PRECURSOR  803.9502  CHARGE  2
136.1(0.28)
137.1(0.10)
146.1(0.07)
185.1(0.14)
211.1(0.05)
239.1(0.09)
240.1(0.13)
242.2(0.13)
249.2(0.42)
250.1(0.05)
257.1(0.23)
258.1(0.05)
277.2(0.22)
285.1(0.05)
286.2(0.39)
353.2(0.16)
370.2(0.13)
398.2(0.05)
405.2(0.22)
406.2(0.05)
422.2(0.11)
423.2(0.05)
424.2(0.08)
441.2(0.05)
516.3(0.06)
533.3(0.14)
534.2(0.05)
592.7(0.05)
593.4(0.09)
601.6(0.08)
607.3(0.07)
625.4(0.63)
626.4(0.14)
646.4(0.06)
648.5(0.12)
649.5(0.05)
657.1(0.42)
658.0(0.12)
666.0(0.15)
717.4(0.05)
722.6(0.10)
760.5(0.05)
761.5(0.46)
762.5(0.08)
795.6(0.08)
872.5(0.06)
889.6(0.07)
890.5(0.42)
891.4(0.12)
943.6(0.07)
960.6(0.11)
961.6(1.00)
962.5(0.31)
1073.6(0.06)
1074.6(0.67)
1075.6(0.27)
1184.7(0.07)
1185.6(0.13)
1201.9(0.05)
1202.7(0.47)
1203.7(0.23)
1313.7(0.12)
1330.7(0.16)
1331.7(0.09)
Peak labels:
  185.1 y1+
  249.2 a2+
  277.2 b2+
  286.2 y2+
  398.2 y3-NH3+
  405.2 b3+
  406.2 b3+ M+1
  516.3 b4-NH3+
  533.3 b4+
  534.2 b4+ M+1
  607.3 y5-H2O+
  625.4 y5+
  626.4 y5+ M+1
  646.4 b5+
  657.1 y11-H2O++
  666.0 y11++
  717.4 b6+
  722.6 y12++
  761.5 y6+
  762.5 y6+ M+1
  872.5 y7-H2O+
  890.5 y7+
  891.4 y7+ M+1
  943.6 y8-H2O+
  961.6 y8+
  962.5 y8+ M+1
  1074.6 y9+
  1075.6 y9+ M+1
  1184.7 y10-H2O+
  1185.6 y10-NH3+
  1202.7 y10+
  1203.7 y10+ M+1
  1313.7 y11-NH3+
  1330.7 y11+
  1331.7 y11+ M+1
Sequence: YLQQLAEK[+8.0142]PLETR[+10.0083] [high, 99%]
Mods: a heavy SILAC label on K8 and a heavy SILAC label on R13; Molecular formula: C59[13C]12H117N13[15N]6O22; Calculated mass: 1605.8845 Da; Precursor mass error: +0.8 ppm; Matched intensity: 75%; Cleavages seen: 10 of 12; Protein match: AMP deaminase 2 (AMPD2, Q01433); Organism: Homo sapiens; Precursor neutral mass: 1605.886 Da

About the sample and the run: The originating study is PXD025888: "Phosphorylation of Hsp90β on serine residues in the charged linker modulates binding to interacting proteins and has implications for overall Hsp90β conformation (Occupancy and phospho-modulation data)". Source species: Homo sapiens. MS used: Orbitrap Fusion. MS2 resolution: low (0.5 m/z tolerance).